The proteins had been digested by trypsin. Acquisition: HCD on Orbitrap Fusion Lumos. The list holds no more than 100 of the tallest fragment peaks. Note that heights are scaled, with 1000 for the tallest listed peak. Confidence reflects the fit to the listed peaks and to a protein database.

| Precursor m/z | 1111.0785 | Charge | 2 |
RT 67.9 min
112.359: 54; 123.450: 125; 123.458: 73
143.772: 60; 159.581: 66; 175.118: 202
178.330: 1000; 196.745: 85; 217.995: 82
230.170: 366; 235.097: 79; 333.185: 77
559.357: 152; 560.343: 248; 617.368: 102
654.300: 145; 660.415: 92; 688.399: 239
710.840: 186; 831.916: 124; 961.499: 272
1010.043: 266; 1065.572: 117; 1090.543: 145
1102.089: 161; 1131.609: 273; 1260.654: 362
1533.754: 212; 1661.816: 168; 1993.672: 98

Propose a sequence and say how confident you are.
{"AMK(+229.16)GAGTDEGC(+57.02)LIEILASR": 0.99}

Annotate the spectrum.
175.118 y1, 230.170 cleaved tag, 333.185 y3, 559.357 y5, 560.343 b3, 617.368 b4, 654.300 b11^2+, 688.399 b5, 710.840 b12^2+, 831.916 b14^2+, 961.499 b8, 1010.043 y17^2+, 1090.543 b9, 1102.089 precursor-H2O^2+, 1131.609 y10, 1260.654 y11, 1533.754 b13, 1661.816 y16

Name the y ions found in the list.
y1, y3, y5, y10, y11, y16 and y17.

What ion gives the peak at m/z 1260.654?
Peak at m/z 1260.654, assigned y11: the last 11 residues (EGCLIEILASR), charge 1+.

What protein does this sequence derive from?
Annexin A4 (ANXA4, P09525), residues 98 to 116.

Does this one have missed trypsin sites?
1 missed, following K3.